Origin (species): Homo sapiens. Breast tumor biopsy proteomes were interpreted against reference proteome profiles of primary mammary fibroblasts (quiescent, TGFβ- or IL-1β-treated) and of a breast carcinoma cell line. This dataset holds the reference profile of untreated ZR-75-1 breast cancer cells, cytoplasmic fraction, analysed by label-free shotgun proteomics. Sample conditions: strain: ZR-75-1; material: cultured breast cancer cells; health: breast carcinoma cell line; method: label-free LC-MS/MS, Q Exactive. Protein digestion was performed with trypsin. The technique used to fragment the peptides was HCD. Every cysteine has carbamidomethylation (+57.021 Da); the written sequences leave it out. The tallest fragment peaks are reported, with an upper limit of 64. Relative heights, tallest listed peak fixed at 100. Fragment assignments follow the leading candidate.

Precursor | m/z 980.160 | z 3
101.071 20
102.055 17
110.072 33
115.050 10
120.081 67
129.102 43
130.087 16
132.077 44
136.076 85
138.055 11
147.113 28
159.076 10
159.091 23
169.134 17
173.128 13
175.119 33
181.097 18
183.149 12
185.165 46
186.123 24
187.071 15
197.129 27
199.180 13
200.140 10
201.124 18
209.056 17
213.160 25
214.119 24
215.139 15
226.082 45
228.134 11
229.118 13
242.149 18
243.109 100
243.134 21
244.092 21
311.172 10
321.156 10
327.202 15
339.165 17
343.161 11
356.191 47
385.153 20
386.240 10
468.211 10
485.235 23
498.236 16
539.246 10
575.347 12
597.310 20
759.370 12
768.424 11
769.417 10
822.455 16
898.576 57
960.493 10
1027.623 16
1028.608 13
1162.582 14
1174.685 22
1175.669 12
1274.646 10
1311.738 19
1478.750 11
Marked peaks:
* 175.119 = y(1)
* 575.347 = y(5)
* 898.576 = y(8)
* 1027.623 = y(9)
* 1174.685 = y(10)
* 1311.738 = y(11)
* 243.109 = b(2)
* 356.191 = b(3)
* 485.235 = b(4)
* 1162.582 = y(19)-NH3^2
* 226.082 = b(2)-NH3
* 339.165 = b(3)-NH3
* 468.211 = b(4)-NH3
* 101.071 = immonium Q
* 102.055 = immonium E
* 110.072 = immonium H
* 120.081 = immonium F
* 159.091 = immonium W
Top hit: NQLEIQN(+0.98)LQEDWDHFEPLLSSLLR
Confidence in the match: 30%
Lower-ranked matches: NQLEIQNLQEDWDHFEPLLSSLLR as its M+1 isotope - 20%; NQLEIQ(+0.98)NLQEDWDHFEPLLSSLLR - 20%; NQLEIQNLQ(+0.98)EDWDHFEPLLSSLLR - 20%
Protein: Pyruvate dehydrogenase phosphatase regulatory subunit, mitochondrial (PDPR, Q8NCN5) | Residues: 318-341 | Organism: Homo sapiens | Observed mass: 2937.458 Da